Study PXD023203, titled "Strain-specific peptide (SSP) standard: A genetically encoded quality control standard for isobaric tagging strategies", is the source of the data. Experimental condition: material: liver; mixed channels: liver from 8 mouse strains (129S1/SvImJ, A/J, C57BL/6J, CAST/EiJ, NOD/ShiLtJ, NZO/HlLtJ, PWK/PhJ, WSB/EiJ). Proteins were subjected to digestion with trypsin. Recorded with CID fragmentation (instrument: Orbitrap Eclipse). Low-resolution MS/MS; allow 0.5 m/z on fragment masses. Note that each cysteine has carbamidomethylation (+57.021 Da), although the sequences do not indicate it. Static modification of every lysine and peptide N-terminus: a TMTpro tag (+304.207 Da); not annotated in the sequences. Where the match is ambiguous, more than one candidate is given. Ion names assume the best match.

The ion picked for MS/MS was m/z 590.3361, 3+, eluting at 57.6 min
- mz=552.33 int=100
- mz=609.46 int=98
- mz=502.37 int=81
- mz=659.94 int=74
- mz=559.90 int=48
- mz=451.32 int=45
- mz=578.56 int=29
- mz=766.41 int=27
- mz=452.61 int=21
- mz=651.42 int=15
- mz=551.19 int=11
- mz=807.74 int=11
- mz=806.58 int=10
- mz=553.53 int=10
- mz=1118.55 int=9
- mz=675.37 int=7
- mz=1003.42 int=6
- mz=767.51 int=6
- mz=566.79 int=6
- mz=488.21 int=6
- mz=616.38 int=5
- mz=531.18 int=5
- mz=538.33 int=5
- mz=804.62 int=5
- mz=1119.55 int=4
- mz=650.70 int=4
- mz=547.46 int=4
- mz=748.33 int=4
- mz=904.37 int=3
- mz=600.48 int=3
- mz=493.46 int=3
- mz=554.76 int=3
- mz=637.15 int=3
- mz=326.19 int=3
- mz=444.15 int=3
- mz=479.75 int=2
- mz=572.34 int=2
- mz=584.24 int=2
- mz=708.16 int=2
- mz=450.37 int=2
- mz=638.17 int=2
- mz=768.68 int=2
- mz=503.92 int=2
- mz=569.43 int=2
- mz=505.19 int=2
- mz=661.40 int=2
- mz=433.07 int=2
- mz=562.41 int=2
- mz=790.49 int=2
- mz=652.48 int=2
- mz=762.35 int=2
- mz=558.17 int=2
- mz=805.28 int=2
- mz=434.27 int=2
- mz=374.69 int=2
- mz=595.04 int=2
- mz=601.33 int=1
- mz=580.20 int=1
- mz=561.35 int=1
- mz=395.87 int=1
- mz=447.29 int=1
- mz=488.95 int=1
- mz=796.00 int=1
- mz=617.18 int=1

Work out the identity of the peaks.
y1 at 451.32; y2 at 552.33; y3 at 651.42; y3^2+ at 326.19; y4 at 766.41; b3 at 675.37; b5 at 904.37; b5^2+ at 452.61; b6 at 1003.42; b6^2+ at 502.37; b7 at 1118.55; b7^2+ at 559.90; b8^2+ at 609.46; b9^2+ at 659.94; y4-H2O at 748.33; b8-H2O^2+ at 600.48; b7-H2O^2+ or b7-NH3^2+ at 551.19; y3 isotope at 652.48; y4 isotope at 767.51; b7 isotope at 1119.55

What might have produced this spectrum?
1. ELQDNVDVTK, high

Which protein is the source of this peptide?
Solute carrier organic anion transporter family member 1A1 (Slco1a1, Q9QXZ6), residues 274 to 283.

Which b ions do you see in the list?
b3, b5, b6, b7, b8 and b9.

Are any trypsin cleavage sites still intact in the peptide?
Missed cleavages: none.

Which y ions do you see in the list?
y1, y2, y3 and y4.